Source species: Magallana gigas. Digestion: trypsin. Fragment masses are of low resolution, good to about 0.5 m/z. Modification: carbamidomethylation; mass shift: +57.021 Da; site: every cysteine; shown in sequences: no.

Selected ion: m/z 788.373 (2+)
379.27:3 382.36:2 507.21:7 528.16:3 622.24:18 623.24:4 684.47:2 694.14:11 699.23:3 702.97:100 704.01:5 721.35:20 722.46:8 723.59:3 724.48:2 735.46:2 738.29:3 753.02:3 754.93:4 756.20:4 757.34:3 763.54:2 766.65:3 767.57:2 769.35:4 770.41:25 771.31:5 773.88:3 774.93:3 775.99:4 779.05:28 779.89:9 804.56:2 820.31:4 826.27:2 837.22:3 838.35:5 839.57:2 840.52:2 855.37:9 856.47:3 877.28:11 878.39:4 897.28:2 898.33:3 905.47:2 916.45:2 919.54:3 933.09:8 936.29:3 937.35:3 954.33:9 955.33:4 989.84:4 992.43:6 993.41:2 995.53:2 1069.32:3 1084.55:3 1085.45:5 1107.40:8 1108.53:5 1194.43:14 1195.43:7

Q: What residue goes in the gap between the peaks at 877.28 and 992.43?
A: The observed gap, 115.15, agrees with the residue mass of aspartate (D), 115.03.

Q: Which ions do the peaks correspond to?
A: 379.27: y3 +GFR, 507.21: y4 +Q, 622.24: y5 +D, 721.35: y6 +V, 820.31: y7 +V, 877.28: y8 +G, 992.43: y9 +D, 1107.40: y10 +D, 1194.43: y11 +S, 702.97: y13++ +PL, 699.23: b7, 756.20: b8 +G, 855.37: b9 +V, 954.33: b10 +V, 738.29: b8-H2O, 837.22: b9-H2O, 838.35: b9-NH3, 936.29: b10-H2O, 779.05: precursor-H2O++, 623.24: y5 isotope, 722.46: y6 isotope, 856.47: b9 isotope, 878.39: y8 isotope, 955.33: b10 isotope, 993.41: y9 isotope, 1108.53: y10 isotope, 1195.43: y11 isotope

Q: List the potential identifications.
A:
1. GNPLSDDGVVDQGFR [0.99]

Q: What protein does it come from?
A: MACPF domain-containing protein (A0A8W8IH54), residues 112 to 126; the same sequence is also encoded elsewhere (other genes: 4).

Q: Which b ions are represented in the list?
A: b7, b8, b9 and b10.

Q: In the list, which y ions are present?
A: y3, y4, y5, y6, y7, y8, y9, y10, y11 and y13.

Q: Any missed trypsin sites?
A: None.